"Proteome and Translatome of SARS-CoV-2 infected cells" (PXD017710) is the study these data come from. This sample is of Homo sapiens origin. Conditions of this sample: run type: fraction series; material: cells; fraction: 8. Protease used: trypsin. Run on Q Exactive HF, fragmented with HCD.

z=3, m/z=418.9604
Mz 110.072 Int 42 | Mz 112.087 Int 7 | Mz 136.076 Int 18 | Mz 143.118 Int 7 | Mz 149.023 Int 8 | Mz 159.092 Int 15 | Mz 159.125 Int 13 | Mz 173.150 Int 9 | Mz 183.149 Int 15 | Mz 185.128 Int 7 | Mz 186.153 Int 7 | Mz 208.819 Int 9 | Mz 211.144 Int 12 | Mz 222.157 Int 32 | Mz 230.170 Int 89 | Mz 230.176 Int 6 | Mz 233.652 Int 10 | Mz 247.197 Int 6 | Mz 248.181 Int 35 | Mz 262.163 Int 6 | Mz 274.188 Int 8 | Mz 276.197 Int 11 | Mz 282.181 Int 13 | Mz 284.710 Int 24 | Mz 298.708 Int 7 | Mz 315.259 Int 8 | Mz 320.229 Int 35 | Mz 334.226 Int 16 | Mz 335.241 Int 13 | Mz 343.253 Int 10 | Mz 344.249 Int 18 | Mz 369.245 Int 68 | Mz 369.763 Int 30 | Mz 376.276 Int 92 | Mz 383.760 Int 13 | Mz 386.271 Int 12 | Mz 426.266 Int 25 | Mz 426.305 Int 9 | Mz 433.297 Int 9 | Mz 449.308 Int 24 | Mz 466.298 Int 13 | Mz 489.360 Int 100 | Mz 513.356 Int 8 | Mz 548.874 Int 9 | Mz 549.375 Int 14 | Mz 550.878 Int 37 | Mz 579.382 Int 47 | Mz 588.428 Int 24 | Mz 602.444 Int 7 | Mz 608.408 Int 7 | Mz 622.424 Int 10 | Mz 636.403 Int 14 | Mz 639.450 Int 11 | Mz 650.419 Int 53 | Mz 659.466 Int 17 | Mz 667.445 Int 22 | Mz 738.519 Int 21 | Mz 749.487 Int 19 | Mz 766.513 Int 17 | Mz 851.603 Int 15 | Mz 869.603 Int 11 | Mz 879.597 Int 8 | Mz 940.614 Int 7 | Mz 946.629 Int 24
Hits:
1. [+229.1629]-RPIAVIK[+229.1629] (about even)
2. [+229.1629]-RPLAVLK[+229.1629] (about even)
The sequence fits with Ile and with Leu.
Peak identities (first sequence): y1 at 376.276, y2 at 489.360, y3 at 588.428, y4 at 659.466, y6 at 869.603, b1 at 386.271, b3++ at 298.708, b4 at 667.445, b4++ at 334.226, b5 at 766.513, b5++ at 383.760, b6 at 879.597, b2-NH3 at 466.298, b2-NH3++ at 233.652, b3-NH3 at 579.382, b4-NH3 at 650.419, b5-NH3 at 749.487, a4 at 639.450, a5 at 738.519, a6 at 851.603, int. PIA at 282.181, immonium R-NH3 at 112.087, intact tag at 230.170